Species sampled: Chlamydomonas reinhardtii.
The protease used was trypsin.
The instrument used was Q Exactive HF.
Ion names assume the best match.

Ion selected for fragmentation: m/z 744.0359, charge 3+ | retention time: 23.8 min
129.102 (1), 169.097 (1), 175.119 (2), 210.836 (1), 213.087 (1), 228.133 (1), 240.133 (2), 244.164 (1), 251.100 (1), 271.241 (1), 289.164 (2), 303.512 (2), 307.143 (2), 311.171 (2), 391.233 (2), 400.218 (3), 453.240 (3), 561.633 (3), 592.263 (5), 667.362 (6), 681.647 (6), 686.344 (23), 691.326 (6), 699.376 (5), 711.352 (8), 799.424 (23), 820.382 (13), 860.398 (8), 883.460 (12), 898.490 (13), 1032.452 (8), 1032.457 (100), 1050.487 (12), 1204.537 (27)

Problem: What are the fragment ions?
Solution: y1 = 175.12, y2 = 289.16, y5 = 592.26, y6 = 691.33, y7 = 820.38, y9 = 1032.46, y11 = 1204.54, b7 = 686.34, b8 = 799.42, b8(2+) = 400.22, b9 = 898.49, internal-PD = 213.09, internal-VQ = 228.13

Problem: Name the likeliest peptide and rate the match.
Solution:
  NKGSVEAIVQATPDEVSSENR	0.99

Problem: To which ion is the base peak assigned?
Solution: m/z 1032.457 = y9; the last 9 residues (PDEVSSENR), charge 1+.

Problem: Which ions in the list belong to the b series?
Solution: b7, b8 and b9.

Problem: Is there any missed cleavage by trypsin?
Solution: 1, after K2.